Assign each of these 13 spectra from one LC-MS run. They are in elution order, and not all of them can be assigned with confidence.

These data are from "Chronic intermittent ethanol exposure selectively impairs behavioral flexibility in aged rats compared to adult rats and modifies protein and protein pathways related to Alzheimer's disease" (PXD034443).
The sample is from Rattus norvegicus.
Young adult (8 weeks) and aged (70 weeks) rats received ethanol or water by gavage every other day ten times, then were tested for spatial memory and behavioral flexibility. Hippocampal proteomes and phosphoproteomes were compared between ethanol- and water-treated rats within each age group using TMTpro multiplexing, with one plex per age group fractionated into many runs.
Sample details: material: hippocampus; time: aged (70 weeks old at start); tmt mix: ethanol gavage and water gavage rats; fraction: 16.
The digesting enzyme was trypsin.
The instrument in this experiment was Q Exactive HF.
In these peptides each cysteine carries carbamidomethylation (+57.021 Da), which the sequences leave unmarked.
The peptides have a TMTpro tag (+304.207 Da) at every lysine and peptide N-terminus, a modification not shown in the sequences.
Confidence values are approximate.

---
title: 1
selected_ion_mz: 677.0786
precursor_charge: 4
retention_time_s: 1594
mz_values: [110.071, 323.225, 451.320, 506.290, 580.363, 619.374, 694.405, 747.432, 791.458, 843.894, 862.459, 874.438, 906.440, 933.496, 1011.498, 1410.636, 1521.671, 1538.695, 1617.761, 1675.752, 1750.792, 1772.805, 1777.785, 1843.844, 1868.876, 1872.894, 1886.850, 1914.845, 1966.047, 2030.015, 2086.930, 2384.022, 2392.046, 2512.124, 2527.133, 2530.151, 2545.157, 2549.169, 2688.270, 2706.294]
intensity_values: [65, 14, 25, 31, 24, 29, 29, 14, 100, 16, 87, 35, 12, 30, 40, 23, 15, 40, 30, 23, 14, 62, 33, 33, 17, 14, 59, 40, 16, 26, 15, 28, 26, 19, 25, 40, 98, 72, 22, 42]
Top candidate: SNLGADAPHQNGECHPNEK + a sodium ion in place of a proton (+21.982 Da) (site open) (0.90)
Source protein: Heat shock protein 105 kDa (Hsph1, Q66HA8); Protein's organism: Rattus norvegicus; Neutral mass: 2704.285 Da
Matched peaks:
m/z 110.071: Imm-H
m/z 451.320: y1
m/z 506.290: b2
m/z 580.363: y2
m/z 619.374: b3
m/z 694.405: y3
m/z 747.432: b5
m/z 791.458: y4
m/z 862.459: b6
m/z 933.496: b7
m/z 1410.636: y9
m/z 1521.671: y10-NH3
m/z 1538.695: y10
m/z 1617.761: b13
m/z 1675.752: y11
m/z 1772.805: y12
m/z 1777.785: b14
m/z 1843.844: y13
m/z 1886.850: a15
m/z 1914.845: b15
m/z 2086.930: y16

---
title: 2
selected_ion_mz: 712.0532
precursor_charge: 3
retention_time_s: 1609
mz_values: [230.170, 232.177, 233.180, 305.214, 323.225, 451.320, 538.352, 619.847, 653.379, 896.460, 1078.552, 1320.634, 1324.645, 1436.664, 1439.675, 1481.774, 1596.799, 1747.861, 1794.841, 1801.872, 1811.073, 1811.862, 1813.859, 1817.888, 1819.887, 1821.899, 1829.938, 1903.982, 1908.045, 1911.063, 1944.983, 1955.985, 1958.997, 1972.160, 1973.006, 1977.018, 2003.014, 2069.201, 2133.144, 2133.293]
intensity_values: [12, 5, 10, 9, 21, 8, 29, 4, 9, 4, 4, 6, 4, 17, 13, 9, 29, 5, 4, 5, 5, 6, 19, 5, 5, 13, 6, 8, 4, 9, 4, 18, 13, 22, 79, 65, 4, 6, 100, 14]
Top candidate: GEEKGENEN(deam)SK (0.60)
Neutral mass: 2133.138 Da
Matched peaks:
m/z 305.214: cleaved tag
m/z 451.320: y1
m/z 538.352: y2
m/z 619.847: b6(2+)
m/z 653.379: y3
m/z 896.460: y5
m/z 1481.774: b8
m/z 1596.799: b9

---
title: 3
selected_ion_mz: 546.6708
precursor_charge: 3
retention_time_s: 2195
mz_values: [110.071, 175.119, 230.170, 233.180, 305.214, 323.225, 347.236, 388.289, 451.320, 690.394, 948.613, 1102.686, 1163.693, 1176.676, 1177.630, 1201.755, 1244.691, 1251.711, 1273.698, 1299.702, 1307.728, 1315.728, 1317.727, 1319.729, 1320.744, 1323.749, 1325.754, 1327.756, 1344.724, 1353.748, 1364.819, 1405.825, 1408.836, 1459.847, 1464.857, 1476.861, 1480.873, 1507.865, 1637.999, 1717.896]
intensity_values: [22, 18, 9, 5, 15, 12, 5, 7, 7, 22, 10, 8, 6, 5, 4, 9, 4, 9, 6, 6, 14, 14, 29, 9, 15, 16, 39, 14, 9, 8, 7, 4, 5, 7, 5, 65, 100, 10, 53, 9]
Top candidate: PNKPGVYVR (0.80)
Neutral mass: 1636.991 Da
Matched peaks:
m/z 175.119: y1
m/z 305.214: cleaved tag
m/z 690.394: y6
m/z 948.613: b3
m/z 1102.686: b5
m/z 1201.755: b6
m/z 1364.819: b7
m/z 1637.999: p

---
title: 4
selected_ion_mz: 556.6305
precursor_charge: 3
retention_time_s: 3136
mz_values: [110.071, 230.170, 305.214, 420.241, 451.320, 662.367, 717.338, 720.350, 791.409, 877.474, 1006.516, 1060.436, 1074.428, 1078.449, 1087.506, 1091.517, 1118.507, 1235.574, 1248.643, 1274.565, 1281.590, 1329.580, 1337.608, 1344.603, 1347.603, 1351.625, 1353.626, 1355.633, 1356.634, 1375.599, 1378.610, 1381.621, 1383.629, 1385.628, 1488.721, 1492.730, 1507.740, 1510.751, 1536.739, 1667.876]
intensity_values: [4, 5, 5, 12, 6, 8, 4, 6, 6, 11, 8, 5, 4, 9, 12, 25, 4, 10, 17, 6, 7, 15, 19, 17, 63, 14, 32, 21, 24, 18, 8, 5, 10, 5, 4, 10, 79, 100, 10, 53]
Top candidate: unidentified
Neutral mass: 1666.870 Da

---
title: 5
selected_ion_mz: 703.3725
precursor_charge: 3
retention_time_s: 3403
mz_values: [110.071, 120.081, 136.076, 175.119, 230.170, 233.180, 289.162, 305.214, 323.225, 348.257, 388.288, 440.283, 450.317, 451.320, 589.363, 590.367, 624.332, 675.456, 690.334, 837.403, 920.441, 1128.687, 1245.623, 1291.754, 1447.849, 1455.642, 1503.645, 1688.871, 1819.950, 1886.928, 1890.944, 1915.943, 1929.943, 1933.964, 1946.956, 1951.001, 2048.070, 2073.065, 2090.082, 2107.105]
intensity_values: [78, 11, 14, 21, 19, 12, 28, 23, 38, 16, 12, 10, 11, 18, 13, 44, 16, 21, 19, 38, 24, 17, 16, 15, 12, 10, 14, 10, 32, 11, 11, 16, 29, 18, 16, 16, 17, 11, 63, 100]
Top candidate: unidentified
Neutral mass: 2107.096 Da

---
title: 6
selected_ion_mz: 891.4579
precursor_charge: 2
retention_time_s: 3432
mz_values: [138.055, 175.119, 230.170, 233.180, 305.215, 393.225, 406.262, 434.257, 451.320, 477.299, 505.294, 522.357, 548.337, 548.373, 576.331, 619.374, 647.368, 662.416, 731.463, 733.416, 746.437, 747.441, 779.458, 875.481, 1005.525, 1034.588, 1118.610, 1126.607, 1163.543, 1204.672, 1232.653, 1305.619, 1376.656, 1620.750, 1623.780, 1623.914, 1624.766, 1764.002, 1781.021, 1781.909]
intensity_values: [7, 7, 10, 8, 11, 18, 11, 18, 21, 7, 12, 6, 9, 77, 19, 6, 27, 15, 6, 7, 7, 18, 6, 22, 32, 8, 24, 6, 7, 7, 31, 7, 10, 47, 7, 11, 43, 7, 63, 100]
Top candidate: TAAANAAAGAAEN(deam)AFR (0.85)
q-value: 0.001; Neutral mass: 1780.901 Da; Residues the ladder does not order: A6-N13, A14-F15
Matched peaks:
m/z 175.119: y1
m/z 305.215: cleaved tag
m/z 393.225: y3
m/z 406.262: b1
m/z 477.299: b2
m/z 548.337: b3
m/z 619.374: b4
m/z 733.416: b5
m/z 1163.543: y12
m/z 1305.619: y14
m/z 1376.656: y15
m/z 1781.909: p

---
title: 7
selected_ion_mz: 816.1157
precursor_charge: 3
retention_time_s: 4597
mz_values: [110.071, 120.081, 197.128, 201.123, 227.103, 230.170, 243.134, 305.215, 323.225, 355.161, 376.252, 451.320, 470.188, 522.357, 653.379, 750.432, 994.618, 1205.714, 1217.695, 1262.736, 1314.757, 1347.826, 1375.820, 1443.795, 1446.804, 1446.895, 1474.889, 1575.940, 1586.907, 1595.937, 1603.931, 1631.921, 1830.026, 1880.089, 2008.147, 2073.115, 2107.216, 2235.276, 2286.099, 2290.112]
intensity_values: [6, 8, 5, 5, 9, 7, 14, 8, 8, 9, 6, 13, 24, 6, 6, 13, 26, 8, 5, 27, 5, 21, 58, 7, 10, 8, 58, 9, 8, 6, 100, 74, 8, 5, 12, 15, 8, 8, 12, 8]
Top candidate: AGEKPNGLVEPEQDLEL (0.99)
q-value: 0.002; Neutral mass: 2445.325 Da; Residues the ladder does not order: G2-K4, P5-N6, P11-E12, Q13-D14, L15-L17
Matched peaks:
m/z 227.103: EP internal
m/z 243.134: y2-H2O
m/z 305.215: cleaved tag
m/z 355.161: PEQ internal
m/z 376.252: b1
m/z 470.188: PEQD internal
m/z 994.618: b4
m/z 1205.714: b6
m/z 1262.736: b7
m/z 1347.826: a8
m/z 1375.820: b8
m/z 1446.895: a9
m/z 1474.889: b9
m/z 1575.940: a10
m/z 1586.907: b10-NH3
m/z 1603.931: b10
m/z 1830.026: b12
m/z 2073.115: b14

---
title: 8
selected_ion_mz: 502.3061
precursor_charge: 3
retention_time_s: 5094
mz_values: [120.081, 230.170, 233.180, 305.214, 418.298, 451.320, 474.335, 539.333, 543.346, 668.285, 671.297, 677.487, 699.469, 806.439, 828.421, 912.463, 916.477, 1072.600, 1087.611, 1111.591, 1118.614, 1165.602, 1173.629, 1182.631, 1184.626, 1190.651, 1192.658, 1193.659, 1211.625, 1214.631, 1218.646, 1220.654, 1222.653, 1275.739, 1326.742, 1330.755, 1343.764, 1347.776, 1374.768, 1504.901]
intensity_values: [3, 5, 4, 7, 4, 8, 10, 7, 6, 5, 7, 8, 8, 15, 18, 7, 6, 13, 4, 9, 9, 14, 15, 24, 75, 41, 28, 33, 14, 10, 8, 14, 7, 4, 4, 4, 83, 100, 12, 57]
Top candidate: unassigned
Neutral mass: 1503.896 Da

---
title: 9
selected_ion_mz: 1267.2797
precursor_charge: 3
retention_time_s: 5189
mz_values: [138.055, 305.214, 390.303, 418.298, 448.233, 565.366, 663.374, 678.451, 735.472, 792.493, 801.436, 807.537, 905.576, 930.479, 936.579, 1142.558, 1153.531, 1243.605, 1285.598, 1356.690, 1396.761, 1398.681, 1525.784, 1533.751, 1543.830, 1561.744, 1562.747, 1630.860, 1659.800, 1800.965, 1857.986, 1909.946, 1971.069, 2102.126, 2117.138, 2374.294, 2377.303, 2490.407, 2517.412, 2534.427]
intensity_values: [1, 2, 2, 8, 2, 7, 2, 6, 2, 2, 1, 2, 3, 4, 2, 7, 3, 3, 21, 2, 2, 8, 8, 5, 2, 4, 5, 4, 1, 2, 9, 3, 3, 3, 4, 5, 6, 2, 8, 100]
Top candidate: RSDSYQEDIYPMTPGTEPALTPDEWLGGVNR as its M+1 isotope (0.90)
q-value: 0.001; Source protein: Coronin (Coro2b, F1LMV9); Protein's organism: Rattus norvegicus; Neutral mass: 3798.817 Da (M+1 peak); Residues the ladder does not order: R1-D3, S4-D8, P11-A19, P22-D23, W25-R31
Matched peaks:
m/z 305.214: cleaved tag
m/z 448.233: b5-H2O(2+)
m/z 663.374: b3
m/z 801.436: y7
m/z 930.479: y8
m/z 1142.558: y10
m/z 1243.605: y11
m/z 1285.598: b8
m/z 1356.690: y12
m/z 1398.681: b9
m/z 1533.751: a10
m/z 1561.744: b10
m/z 1562.747: b10 M+1

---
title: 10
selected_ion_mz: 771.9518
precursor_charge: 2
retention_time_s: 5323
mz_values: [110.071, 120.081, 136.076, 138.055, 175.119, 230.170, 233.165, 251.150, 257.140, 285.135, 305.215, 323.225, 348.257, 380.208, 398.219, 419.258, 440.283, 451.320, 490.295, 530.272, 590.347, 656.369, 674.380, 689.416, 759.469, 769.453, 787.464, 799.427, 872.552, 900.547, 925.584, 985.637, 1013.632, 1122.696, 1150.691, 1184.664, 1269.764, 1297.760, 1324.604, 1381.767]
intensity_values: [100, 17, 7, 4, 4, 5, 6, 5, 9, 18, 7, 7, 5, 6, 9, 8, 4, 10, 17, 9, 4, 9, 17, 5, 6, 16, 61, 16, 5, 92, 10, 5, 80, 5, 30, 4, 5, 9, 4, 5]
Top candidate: NAPSLLIHFIN (0.99)
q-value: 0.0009; Source protein: V-type proton ATPase 116 kDa subunit a 1 (Atp6v0a1, P25286); Protein's organism: Rattus norvegicus; Neutral mass: 1541.889 Da; Residues the ladder does not order: P3-S4, I10-N11
Matched peaks:
m/z 110.071: Imm-H
m/z 120.081: Imm-F
m/z 251.150: IH internal
m/z 257.140: HF-CO internal
m/z 285.135: HF internal
m/z 305.215: cleaved tag
m/z 398.219: IHF internal
m/z 419.258: b1
m/z 490.295: b2
m/z 530.272: y4
m/z 656.369: b4-H2O
m/z 674.380: b4
m/z 759.469: a5
m/z 769.453: b5-H2O
m/z 787.464: b5
m/z 872.552: a6
m/z 900.547: b6
m/z 985.637: a7
m/z 1013.632: b7
m/z 1122.696: a8
m/z 1150.691: b8
m/z 1269.764: a9
m/z 1297.760: b9

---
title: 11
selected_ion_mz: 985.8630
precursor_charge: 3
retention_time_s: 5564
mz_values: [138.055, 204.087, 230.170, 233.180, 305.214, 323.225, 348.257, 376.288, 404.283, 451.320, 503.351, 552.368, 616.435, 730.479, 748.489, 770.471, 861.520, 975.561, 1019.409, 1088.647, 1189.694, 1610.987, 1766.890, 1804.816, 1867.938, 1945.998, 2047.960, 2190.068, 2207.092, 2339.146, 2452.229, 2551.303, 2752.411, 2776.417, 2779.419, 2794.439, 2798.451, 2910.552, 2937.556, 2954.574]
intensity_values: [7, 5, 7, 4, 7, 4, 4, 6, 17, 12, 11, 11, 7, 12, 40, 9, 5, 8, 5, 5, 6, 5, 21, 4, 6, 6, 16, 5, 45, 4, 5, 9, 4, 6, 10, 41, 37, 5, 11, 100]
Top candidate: VVLNMNLTPTQGSYTFDPVTK with a sodium ion in place of a proton (+21.982 Da); the site is not settled (0.90)
Source protein: AP-3 complex subunit mu-1 (Ap3m1, P53676); Protein's organism: Rattus norvegicus; Neutral mass: 2954.567 Da
Matched peaks:
m/z 305.214: cleaved tag
m/z 376.288: a1
m/z 404.283: b1
m/z 451.320: y1
m/z 503.351: b2
m/z 552.368: y2
m/z 616.435: b3
m/z 730.479: b4
m/z 748.489: y4
m/z 861.520: b5
m/z 975.561: b6
m/z 1088.647: b7
m/z 1189.694: b8
m/z 1766.890: y13
m/z 1867.938: y14
m/z 2190.068: b17-H2O

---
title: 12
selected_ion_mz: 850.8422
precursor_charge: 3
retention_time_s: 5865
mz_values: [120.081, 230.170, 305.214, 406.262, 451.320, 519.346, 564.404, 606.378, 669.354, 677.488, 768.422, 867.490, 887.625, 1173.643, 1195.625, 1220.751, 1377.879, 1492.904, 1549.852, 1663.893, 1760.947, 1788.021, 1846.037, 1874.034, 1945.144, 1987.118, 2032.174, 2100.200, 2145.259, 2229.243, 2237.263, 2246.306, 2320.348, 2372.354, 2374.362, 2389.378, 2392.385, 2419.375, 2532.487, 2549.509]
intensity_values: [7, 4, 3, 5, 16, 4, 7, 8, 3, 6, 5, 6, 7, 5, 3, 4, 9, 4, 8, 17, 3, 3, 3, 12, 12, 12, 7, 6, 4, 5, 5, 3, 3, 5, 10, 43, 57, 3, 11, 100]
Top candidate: TISPQNIDILQNPLLIK and a sodium ion in place of a proton (+21.982 Da), position not fixed by the fragments (0.90)
Neutral mass: 2549.505 Da
Matched peaks:
m/z 305.214: cleaved tag
m/z 406.262: b1
m/z 451.320: y1
m/z 519.346: b2
m/z 564.404: y2
m/z 606.378: b3
m/z 677.488: y3
m/z 887.625: y5
m/z 1195.625: b8
m/z 1492.904: y10
m/z 1549.852: b11
m/z 1663.893: b12
m/z 1760.947: b13
m/z 1846.037: a14
m/z 1874.034: b14
m/z 1945.144: y14
m/z 1987.118: b15
m/z 2032.174: y15
m/z 2100.200: b16
m/z 2145.259: y16

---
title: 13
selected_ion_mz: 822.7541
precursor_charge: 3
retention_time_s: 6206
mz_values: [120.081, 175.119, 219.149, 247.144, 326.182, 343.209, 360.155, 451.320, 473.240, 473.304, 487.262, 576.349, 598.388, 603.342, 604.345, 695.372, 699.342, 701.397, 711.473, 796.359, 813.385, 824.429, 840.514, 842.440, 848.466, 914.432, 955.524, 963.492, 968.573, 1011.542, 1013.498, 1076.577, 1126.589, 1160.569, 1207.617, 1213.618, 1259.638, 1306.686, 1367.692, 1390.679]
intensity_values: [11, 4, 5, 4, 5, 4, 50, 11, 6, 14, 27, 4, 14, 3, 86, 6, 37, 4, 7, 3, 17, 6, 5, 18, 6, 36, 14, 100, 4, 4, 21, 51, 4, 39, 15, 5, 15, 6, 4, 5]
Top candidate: PAMPFDLMVFVTNPDGSPAR (0.99)
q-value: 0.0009; Source protein: Complement C3 (C3, P01026); Protein's organism: Rattus norvegicus; Neutral mass: 2465.240 Da; Residues the ladder does not order: P1-A2, P14-D15, G16-S17, P18-A19
Matched peaks:
m/z 120.081: Imm-F
m/z 175.119: y1
m/z 219.149: VF-CO internal
m/z 247.144: VF internal
m/z 326.182: y3-NH3
m/z 343.209: y3
m/z 360.155: PFD internal
m/z 473.240: PFDL internal
m/z 473.304: b2
m/z 487.262: y5
m/z 576.349: a3
m/z 604.345: b3
m/z 699.342: y7
m/z 701.397: b4
m/z 796.359: y8-NH3
m/z 813.385: y8
m/z 848.466: b5
m/z 914.432: y9
m/z 963.492: b6
m/z 1013.498: y10
m/z 1076.577: b7
m/z 1160.569: y11
m/z 1207.617: b8
m/z 1259.638: y12
m/z 1306.686: b9
m/z 1390.679: y13